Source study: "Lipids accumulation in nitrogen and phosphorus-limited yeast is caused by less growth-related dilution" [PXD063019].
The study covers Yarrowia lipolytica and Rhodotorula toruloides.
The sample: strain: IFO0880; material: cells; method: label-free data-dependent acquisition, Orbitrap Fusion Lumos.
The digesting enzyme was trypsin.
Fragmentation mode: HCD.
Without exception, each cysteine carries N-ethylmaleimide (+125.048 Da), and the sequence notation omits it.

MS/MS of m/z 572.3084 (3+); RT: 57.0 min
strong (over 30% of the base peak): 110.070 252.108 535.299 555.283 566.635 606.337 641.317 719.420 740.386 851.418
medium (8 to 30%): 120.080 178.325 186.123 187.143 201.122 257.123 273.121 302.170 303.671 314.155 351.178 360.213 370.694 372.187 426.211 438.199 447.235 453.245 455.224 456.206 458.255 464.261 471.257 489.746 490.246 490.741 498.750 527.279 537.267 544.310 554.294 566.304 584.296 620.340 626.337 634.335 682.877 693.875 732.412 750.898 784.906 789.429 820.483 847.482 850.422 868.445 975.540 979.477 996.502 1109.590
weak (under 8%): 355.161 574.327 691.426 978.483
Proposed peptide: HNVIAALQQVGHFH[Oxidation]K
Reliability: 60%
Alternatives: something unlisted (prob. 40%)
Assignments: {"b6": 606.34, "y5": 641.32, "y6": 740.39, "immonium H": 110.07, "b7": 719.42, "precursor-NH3³⁺": 566.64, "b5": 535.30, "b2": 252.11, "y7-NH3": 851.42, "y7": 868.45, "y8-NH3": 979.48, "b8": 847.48, "b3": 351.18, "b7²⁺": 360.21, "y4": 584.30, "y8": 996.50, "y14²⁺": 789.43, "y13²⁺": 732.41, "immonium F": 120.08, "y3": 447.24, "y8-NH3²⁺": 490.25, "b4": 464.26, "y12²⁺": 682.88, "b6²⁺": 303.67, "y11²⁺": 626.34, "int(QQ)": 257.12, "b14²⁺": 784.91, "y8²⁺": 498.75, "b9": 975.54, "precursor-H2O³⁺": 566.30, "y6²⁺": 370.69, "y9": 1109.59, "y7-NH3²⁺": 426.21, "a7": 691.43}